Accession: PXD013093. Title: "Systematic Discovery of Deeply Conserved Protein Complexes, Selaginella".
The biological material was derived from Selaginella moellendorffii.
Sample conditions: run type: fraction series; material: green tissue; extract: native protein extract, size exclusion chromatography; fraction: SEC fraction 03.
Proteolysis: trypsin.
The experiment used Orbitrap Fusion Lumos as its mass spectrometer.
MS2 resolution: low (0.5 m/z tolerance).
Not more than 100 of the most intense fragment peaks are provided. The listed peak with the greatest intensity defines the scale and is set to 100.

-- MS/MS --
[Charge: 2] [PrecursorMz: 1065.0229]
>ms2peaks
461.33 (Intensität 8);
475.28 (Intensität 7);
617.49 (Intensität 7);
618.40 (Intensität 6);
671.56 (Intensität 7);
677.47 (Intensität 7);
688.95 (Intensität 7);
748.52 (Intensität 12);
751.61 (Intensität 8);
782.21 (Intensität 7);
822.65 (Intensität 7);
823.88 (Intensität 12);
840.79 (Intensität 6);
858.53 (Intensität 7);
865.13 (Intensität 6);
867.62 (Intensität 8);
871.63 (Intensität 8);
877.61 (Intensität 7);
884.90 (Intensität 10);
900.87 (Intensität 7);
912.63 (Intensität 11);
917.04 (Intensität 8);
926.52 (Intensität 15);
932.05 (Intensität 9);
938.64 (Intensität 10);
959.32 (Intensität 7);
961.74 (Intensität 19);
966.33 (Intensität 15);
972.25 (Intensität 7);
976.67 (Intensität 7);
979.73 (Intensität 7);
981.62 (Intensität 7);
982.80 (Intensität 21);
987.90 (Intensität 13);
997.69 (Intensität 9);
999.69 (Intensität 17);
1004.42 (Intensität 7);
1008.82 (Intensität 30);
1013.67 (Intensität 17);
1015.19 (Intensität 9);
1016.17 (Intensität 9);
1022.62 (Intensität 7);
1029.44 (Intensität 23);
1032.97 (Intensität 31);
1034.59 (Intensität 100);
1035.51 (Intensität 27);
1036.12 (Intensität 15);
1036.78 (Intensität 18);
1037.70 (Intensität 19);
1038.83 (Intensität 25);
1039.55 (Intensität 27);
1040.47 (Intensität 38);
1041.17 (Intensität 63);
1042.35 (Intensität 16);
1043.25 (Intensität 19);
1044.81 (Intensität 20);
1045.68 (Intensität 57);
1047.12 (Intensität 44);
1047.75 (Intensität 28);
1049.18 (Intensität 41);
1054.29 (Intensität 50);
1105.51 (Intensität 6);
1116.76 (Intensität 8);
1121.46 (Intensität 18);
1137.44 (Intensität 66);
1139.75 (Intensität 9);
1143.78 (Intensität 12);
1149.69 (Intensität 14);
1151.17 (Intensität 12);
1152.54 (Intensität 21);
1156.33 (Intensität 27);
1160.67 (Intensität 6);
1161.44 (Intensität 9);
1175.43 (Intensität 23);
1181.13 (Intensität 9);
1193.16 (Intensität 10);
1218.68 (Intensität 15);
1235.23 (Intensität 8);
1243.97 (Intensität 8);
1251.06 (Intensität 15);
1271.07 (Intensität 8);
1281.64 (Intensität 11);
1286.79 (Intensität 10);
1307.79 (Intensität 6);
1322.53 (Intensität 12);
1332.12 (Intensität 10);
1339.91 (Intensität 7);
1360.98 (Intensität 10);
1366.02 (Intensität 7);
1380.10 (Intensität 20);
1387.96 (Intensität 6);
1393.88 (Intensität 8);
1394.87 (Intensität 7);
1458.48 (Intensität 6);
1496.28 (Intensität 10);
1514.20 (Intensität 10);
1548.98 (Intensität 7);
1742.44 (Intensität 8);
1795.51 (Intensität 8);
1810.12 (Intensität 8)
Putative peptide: YSGELSLEELADAAGFSLEK (weak, 55%) / another sequence or form (weak, 45%)
Neutral mass: 2128.031 Da
What each peak is: 751.61 y7; 822.65 y8; 1008.82 y10 or b9; 1251.06 y12; 1307.79 b12; 1360.98 b13-H2O; 1380.10 y13